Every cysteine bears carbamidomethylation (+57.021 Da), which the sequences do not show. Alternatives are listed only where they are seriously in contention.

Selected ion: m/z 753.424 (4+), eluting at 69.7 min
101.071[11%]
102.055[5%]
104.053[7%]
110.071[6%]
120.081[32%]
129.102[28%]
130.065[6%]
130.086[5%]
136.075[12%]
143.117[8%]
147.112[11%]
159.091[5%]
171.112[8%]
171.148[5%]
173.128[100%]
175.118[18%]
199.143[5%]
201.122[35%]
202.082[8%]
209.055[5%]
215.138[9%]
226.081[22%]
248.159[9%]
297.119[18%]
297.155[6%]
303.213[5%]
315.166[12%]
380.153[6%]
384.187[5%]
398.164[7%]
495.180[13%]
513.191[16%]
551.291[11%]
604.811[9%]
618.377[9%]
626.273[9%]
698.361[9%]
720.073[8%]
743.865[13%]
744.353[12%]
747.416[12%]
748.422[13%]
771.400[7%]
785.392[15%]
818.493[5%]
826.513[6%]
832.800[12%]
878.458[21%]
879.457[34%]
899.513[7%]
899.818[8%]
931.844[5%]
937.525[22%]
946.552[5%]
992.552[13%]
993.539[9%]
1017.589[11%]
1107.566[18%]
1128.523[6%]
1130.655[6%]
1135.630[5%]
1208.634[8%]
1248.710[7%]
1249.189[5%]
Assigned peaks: 147.112 is y1 +K | 248.159 is y2 +T | 818.493 is y8 | 946.552 is y9 +Q | 1017.589 is y10 +A | 748.422 is y14++ | 832.800 is y22+++ | 899.513 is y24+++ +SI | 937.525 is y25+++ +N | 201.122 is b2 +TV | 315.166 is b3 +N | 129.102 is y1-H2O | 130.086 is y1-NH3 | 297.155 is b3-H2O | 384.187 is b4-H2O | 173.128 is a2 | 101.071 is Q immonium | 102.055 is E immonium | 110.071 is H immonium | 120.081 is F immonium
Interpretation: TVNSIVEFFRPPKEVHLAQLTAATLTK 0.90
PTMs: none | Chemical formula: C138H224N36O39 | Matched intensity: 43% | Source protein: Intermembrane lipid transfer protein VPS13A (VPS13A, Q96RL7) | Position in protein: 597-623 | Taxon: Homo sapiens | Observed mass: 3009.667 Da

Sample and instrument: Sample organism: Homo sapiens. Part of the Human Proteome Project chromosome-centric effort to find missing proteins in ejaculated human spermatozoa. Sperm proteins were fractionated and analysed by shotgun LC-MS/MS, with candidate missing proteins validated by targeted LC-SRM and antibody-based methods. Digested with trypsin. These are HCD spectra.